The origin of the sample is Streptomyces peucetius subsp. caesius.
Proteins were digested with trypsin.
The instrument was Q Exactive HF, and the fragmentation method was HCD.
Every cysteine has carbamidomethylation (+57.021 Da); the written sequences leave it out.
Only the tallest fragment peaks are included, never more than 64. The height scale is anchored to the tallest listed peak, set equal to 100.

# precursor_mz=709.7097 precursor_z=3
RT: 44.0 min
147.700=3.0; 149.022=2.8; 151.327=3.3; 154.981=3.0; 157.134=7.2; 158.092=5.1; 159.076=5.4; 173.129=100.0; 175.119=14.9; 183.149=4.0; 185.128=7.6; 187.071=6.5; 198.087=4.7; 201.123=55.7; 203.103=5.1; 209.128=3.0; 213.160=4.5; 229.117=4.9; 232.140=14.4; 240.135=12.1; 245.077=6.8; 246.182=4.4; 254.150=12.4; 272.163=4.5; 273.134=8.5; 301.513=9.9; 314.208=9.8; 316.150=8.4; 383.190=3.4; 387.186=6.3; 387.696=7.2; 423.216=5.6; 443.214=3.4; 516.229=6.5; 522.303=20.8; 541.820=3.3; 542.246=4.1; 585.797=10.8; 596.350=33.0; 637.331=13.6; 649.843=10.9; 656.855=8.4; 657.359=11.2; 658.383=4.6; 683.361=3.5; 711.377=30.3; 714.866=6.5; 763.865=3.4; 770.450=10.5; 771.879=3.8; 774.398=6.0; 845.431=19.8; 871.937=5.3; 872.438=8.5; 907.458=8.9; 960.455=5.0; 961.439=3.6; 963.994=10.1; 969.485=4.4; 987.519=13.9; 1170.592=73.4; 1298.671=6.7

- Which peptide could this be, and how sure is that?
  TVIASLDEKPLDAHDAYLR
Reliability: 0.99
Close rivals: none in contention

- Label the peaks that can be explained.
  157.134 [internal IA-CO], 158.092 [y(1)-NH3], 159.076 [internal AS], 173.129 [a(2)], 175.119 [y(1)], 185.128 [internal IA], 187.071 [internal DA], 201.123 [b(2)], 213.160 [internal VI], 229.117 [internal LD], 245.077 [internal DE], 254.150 [internal IAS-H2O], 272.163 [internal IAS], 314.208 [b(3)], 316.150 [internal SLD], 387.186 [internal ASLD], 387.696 [y(6)^2], 423.216 [y(7)^2], 522.303 [y(4)], 585.797 [y(10)^2], 637.331 [y(5)], 649.843 [y(11)^2], 771.879 [y(13)^2], 845.431 [y(7)], 871.937 [y(15)^2], 872.438 [y(15)^2 iso1], 907.458 [y(16)^2], 960.455 [y(8)], 963.994 [y(17)^2], 1170.592 [y(10)]

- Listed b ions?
  b2 and b3.

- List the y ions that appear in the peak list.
  y1, y4, y5, y6, y7, y8, y10, y11, y13, y15, y16 and y17.

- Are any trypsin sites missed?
  No.

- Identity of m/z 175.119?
  m/z 175.119 corresponds to y(1), i.e. the last residue (R), charge 1+.